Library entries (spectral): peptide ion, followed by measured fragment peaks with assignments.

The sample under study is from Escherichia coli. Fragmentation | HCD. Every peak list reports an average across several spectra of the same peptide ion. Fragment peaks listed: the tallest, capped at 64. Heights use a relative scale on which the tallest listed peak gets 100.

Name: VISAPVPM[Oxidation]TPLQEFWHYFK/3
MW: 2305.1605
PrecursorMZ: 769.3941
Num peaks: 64
159.092 14 imm. W
169.098 9 internal-AP
169.133 31
171.113 6
173.092 13
175.119 13
181.097 7
183.113 6 internal-IS-H2O
183.150 8 internal-PL-CO
185.165 100 a2
199.181 9
200.140 6
201.124 12 internal-IS
211.144 6 internal-PL
213.160 48 b2
215.139 11
219.150 8
228.135 6
243.135 9
245.096 31 internal-PM[Oxidation]
256.128 17 internal-SAP
282.146 9
282.182 31 b3-H2O
284.136 9
294.182 13 y2
300.193 14 b3
327.204 8
353.219 13 b4-H2O
378.166 7
414.272 10
457.245 14 y3
514.292 7
594.304 13 y4
656.306 7
657.340 17
697.848 8 y10++
739.369 9 y11-H2O++
748.367 6 y11++
780.381 8 y5
789.386 7
802.425 6
838.420 25 y13-CH4SO++
853.395 7
861.411 12 y13-H2O++
861.912 15 y13-NH3++
870.417 72 y13++
886.480 6
917.452 9
927.446 9 y6
930.514 6
961.467 6
967.572 14
968.482 6 y15++
1014.551 8
1027.578 33
1030.530 11
1056.491 8 y7
1184.546 7 y8
1394.690 29 y10
1495.721 11 y11
1675.813 6 y13-CH4SO
1676.813 9 y13-CH4SO iso1
1739.823 12 y13
1740.807 14 y13 iso1
Confidence: confident, 99%

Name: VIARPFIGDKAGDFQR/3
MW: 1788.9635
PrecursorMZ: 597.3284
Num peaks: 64
129.103 81
130.087 4
136.077 8
147.114 6
155.119 5
169.135 5
171.150 13
175.120 23 y1
185.166 59 a2
187.109 4
199.146 5
200.141 9 internal-KA
213.161 17 b2
217.118 4
226.120 12
244.131 9 internal-DK
283.142 8 y4++
314.174 6
402.707 4 y7-NH3++
411.219 18 y7++
440.302 12 b4
450.249 43 y3
497.245 6 y9++
565.283 11
565.807 4
570.852 4
575.845 18 b11-H2O++
584.850 22 b11++
591.329 10 prec-H2O+++
591.662 12 prec-NH3+++
622.298 76 y5
647.321 4
658.356 4 internal-PFIGDK
670.875 7 b13++
675.849 7 y12++
676.341 6 y12++ iso1
684.424 22 b6
693.336 100 y6
754.383 4
757.404 12
763.873 7
764.376 7
769.516 12 a7
780.408 4 y14-H2O++
780.906 11 y14-NH3++
789.416 53 y14++
795.872 7
796.373 7
797.510 18 b7
817.430 4
821.431 15 y7
837.451 4 y15-NH3++
845.961 25 y15++
854.530 15 b8
867.492 5
870.490 6
883.517 4
886.503 9
936.462 5 y8
969.558 54 b9
986.586 9
993.482 16 y9
998.588 5
1097.657 5 b10
Confidence: confident, 99%

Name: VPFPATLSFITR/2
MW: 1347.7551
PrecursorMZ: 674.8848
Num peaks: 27
120.081 20 imm. F
129.102 10
136.075 3
147.112 6
169.097 4 internal-PA
169.133 17 a2
175.118 3 y1
197.092 3
197.128 34 b2
202.082 9
217.134 17
226.155 9
244.166 100
251.174 7
303.445 17
344.197 9 b3
431.198 7
494.285 8
503.290 29 y9++
576.822 10 y10++
623.349 8 y5
646.395 8
736.426 6 y6
837.484 12 y7
908.514 10 y8
1005.572 72 y9
1152.643 18 y10
Confidence: confident, 99%